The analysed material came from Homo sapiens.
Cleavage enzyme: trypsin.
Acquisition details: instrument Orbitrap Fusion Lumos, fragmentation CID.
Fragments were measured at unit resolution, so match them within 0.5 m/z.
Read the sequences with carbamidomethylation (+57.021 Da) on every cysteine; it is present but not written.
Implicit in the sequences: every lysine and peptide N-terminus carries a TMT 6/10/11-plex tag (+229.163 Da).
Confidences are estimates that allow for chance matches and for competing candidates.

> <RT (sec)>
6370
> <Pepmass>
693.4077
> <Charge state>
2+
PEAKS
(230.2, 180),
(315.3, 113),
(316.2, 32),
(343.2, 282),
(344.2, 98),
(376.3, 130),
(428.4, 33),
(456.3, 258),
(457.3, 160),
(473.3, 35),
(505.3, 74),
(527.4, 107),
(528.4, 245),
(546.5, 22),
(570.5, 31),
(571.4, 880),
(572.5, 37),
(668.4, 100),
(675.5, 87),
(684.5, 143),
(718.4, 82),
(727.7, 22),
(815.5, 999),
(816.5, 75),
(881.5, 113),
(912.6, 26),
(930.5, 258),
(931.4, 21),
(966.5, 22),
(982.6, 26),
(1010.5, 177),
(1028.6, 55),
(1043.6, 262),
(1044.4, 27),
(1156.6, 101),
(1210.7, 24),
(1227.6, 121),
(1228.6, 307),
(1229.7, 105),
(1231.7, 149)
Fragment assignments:
- y1 +K, 376.3
- y2 +E, 505.3
- y3 +Y, 668.4
- y4 +F, 815.5
- y5 +D, 930.5
- y6 +I, 1043.6
- b1 +L, 343.2
- b2 +I, 456.3
- b3 +D, 571.4
- b4 +F, 718.4
- b5 +Y, 881.5
- b6 +E, 1010.5
- y5-H2O, 912.6
- a1, 315.3
- a2, 428.4
- a6, 982.6
- precursor-H2O(2+), 684.5
- b3 M+1, 572.5
- y4 M+1, 816.5
- y5 M+1, 931.4
- y6 M+1, 1044.4
Shortlist: {"LIDFYEK": "45%", "LLDFYEK": "35%", "ILDFYEK": "20%"}
Observed mass: 1384.801 Da